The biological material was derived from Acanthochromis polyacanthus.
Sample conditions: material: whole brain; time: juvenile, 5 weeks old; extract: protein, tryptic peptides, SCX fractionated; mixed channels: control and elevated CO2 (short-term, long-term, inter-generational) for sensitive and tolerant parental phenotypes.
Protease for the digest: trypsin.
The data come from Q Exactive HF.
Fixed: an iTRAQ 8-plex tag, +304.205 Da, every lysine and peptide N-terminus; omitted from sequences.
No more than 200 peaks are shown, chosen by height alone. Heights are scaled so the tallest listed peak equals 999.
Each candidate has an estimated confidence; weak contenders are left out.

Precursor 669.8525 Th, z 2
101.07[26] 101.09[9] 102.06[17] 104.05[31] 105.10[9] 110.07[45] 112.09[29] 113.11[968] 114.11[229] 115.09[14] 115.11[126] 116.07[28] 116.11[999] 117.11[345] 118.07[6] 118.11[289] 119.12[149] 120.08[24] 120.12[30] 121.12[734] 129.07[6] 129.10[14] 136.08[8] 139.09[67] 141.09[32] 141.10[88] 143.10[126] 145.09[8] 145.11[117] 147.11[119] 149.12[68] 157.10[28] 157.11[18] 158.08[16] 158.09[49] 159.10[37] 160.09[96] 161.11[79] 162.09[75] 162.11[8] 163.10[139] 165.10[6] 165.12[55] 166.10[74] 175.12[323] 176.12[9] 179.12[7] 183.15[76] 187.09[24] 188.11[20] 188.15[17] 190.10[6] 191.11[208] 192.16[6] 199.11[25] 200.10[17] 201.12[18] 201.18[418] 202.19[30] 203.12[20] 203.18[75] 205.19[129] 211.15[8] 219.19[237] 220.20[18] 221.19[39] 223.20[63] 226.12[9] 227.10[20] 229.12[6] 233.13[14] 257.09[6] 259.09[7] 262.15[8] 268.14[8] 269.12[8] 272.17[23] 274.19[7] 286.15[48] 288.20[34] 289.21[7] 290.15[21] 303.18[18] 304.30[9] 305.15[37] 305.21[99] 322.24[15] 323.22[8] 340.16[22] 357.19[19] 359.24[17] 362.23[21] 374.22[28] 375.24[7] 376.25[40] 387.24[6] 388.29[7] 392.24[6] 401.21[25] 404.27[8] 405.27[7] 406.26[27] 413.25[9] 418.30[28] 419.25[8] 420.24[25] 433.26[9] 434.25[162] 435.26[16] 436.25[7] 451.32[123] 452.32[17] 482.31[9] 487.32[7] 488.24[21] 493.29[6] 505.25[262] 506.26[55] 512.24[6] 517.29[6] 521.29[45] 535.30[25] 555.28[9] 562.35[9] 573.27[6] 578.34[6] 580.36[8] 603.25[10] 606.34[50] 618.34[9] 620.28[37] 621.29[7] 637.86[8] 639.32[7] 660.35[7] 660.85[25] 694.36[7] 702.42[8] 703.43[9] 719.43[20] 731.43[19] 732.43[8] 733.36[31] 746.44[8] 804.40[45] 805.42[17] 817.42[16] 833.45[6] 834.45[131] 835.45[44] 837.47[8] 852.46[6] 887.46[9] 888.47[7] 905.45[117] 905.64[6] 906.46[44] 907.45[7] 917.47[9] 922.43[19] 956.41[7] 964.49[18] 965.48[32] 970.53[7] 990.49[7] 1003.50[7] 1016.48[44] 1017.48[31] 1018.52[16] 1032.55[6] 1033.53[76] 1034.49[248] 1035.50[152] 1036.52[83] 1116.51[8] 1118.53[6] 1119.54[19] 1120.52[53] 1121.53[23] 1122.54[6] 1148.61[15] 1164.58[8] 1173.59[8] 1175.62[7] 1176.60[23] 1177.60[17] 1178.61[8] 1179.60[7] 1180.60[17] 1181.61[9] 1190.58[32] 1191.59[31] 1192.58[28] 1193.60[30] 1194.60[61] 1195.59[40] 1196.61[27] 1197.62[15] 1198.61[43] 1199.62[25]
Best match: ETALDMAQR
Estimated probability: 99%
Elemental formula: C48[13C]7H95N16[15N]O19S
Calculated monoisotopic mass: 1337.6916 Da
Share of listed intensity explained: 54%
Bond coverage: 8 of 8
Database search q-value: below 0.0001
Neutral mass: 1337.690 Da
Order taken from the database: none
Explained peaks: 116.11 (reporter ion), 113.11 (reporter ion), 121.12 (reporter ion), 117.11 (reporter ion), 175.12 (y1), 118.11 (reporter ion), 505.25 (y4), 114.11 (reporter ion), 434.25 (b1), 119.12 (reporter ion), 834.45 (b5), 115.11 (reporter ion), 905.45 (y8), 305.21 (whole tag), 1036.52 (b7), 506.26 (y4+i), 606.34 (b3), 158.09 (y1-NH3), 286.15 (y2-NH3), 804.40 (y7), 906.46 (y8+i), 835.45 (b5+i), 620.28 (y5), 965.48 (b6), 733.36 (y6), 104.05 (Imm-M), 120.12 (reporter ion), 112.09 (Imm-R-NH3), 374.22 (y3), 406.26 (a1), 101.07 (Imm-Q), 535.30 (b2), 660.85 (prec-H2O^2), 719.43 (b4), 357.19 (y3-NH3), 157.11 (y1-H2O), 303.18 (y2), 102.06 (Imm-E), 435.26 (b1+i), 1018.52 (b7-H2O), 603.25 (y5-NH3), 176.12 (y1+i), 1164.58 (b8), 578.34 (a3), 517.29 (b2-H2O)